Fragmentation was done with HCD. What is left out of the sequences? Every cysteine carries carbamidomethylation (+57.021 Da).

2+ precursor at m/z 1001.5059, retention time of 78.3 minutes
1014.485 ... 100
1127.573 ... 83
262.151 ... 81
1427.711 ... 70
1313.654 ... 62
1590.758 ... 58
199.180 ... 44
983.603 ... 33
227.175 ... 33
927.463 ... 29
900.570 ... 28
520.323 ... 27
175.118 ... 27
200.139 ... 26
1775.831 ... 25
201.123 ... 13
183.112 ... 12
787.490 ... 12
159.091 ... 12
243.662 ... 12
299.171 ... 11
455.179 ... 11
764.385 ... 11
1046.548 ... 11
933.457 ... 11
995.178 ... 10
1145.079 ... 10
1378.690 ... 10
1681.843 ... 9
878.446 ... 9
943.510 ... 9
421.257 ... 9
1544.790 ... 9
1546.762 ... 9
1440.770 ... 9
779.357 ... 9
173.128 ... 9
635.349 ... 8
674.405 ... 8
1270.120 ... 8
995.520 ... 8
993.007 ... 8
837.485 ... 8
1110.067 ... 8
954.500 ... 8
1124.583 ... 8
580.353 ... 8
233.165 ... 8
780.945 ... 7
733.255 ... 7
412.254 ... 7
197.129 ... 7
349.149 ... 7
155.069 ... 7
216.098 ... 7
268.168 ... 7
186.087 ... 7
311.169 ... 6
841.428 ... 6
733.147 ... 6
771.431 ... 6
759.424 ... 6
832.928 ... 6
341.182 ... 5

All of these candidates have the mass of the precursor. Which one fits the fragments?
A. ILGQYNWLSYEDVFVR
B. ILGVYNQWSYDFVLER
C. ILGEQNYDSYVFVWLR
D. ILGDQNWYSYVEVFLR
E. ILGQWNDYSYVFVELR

A
b and y ion matches: 13 for A, 3 for B, 3 for C, 3 for D and 5 for E.

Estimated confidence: very high
Explained peaks:
159.091 → immonium W
173.128 → internal LS-CO
175.118 → y1
183.112 → internal LS-H2O
186.087 → internal GQ
199.180 → a2
201.123 → internal LS
227.175 → b2
299.171 → internal LGQ
349.149 → internal GQY
412.254 → b4
421.257 → y3
520.323 → y4
635.349 → y5
764.385 → y6
927.463 → y7
1014.485 → y8
1127.573 → y9
1313.654 → y10
1590.758 → y12
1775.831 → y14